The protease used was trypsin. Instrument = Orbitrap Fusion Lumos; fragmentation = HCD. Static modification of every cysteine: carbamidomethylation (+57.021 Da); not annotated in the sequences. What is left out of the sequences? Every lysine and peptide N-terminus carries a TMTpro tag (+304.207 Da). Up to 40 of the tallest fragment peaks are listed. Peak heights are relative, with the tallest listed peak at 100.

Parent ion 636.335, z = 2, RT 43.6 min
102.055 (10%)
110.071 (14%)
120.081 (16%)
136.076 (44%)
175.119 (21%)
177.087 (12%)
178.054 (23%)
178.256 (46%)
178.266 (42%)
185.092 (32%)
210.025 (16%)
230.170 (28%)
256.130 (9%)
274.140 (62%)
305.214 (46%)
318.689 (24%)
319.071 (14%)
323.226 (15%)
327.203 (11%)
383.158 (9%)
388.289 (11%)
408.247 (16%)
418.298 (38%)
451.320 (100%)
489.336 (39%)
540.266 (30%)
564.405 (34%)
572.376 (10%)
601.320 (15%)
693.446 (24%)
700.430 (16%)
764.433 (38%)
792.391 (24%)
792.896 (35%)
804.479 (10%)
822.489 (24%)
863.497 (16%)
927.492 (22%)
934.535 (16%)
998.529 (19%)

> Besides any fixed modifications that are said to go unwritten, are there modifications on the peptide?
Yes (oxidation on M3).

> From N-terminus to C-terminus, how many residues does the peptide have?
9 residues.

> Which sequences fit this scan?
LAM(+15.99)QYAPSA
How sure: confident, 99%

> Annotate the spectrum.
136.08 is Imm-Y, 177.09 is y2, 256.13 is y3-H2O, 274.14 is y3, 305.21 is intact tag, 418.30 is b1, 489.34 is b2, 572.38 is b3-CH4SO, 700.43 is b4-CH4SO, 764.43 is b4, 863.50 is b5-CH4SO, 927.49 is b5, 934.54 is b6-CH4SO, 998.53 is b6

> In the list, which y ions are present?
y2 and y3.

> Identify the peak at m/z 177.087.
The identity of the m/z 177.087 peak is y2: the last 2 residues (SA), charge 1+.

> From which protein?
Coatomer subunit epsilon (Cope, O89079), residues 300 to 308.

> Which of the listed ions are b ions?
b1, b2, b4, b5 and b6.